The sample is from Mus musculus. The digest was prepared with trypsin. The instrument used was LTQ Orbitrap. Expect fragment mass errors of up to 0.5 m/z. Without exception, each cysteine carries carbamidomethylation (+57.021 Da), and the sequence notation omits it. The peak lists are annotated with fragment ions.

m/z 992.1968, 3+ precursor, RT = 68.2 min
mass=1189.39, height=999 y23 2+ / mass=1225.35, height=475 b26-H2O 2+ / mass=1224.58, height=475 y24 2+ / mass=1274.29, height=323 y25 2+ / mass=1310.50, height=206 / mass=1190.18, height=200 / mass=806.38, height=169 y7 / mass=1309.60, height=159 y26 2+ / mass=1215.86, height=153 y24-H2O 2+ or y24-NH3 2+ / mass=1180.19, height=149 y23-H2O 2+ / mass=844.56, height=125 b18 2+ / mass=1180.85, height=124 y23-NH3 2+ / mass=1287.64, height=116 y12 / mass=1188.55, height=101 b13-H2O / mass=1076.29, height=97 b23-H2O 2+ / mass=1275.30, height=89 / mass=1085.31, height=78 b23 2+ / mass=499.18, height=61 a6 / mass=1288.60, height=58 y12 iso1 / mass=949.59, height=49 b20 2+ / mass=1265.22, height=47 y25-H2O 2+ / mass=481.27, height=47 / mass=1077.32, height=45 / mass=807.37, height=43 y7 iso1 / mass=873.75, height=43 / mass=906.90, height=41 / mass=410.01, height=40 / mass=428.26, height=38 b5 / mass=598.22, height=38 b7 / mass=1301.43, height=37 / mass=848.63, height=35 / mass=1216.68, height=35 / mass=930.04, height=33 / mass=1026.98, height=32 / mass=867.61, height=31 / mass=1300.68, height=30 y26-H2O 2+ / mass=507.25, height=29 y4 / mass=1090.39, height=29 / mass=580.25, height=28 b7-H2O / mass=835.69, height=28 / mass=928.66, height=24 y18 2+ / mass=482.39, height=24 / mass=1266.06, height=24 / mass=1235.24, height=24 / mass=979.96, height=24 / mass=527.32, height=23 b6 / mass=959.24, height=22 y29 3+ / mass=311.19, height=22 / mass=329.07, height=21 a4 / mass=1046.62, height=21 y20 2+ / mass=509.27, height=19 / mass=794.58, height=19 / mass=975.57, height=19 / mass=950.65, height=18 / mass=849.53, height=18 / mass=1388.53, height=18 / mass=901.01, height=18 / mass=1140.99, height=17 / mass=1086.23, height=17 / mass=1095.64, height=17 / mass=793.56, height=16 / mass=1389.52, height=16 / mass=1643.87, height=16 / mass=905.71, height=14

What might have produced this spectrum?
VSAVAVAPTSVHSSVGHTPIATVPAMPQEK(+6)
Chance of being right: 99%